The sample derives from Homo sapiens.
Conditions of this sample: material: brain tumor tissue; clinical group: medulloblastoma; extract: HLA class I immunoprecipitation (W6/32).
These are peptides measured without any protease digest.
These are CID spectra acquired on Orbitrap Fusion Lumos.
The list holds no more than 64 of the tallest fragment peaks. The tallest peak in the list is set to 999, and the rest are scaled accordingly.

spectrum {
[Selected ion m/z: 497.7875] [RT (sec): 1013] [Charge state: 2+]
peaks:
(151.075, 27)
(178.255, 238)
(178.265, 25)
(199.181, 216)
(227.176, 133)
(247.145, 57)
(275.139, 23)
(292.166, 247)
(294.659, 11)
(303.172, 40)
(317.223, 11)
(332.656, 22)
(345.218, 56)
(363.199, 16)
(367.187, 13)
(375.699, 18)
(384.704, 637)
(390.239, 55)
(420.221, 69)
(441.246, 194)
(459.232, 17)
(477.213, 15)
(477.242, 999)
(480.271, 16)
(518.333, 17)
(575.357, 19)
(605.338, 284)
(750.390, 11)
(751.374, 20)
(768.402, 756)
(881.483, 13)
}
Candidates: {"IIYKGGTSR": "99%"}
Chemical formula: C44H75N13O13
Calculated monoisotopic mass: 993.5607 Da
Precursor mass error: -0.3 ppm
Matched intensity: 88%
Cleavages seen: 6 of 8
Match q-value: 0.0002
Protein: Gelsolin (GSN, P06396)
Measured neutral mass: 993.560 Da
Ion assignments: y3 (363.199), y4 (420.221), y5 (477.242), y6 (605.338), y6++ (303.172), y7 (768.402), y7++ (384.704), y8 (881.483), y8++ (441.246), b2 (227.176), b3 (390.239), b4 (518.333), b5 (575.357), y5-H2O (459.232), y6-NH3++ (294.659), y7-H2O (750.390), y7-NH3 (751.374), y7-H2O++ (375.699), a2 (199.181), internal YK (292.166)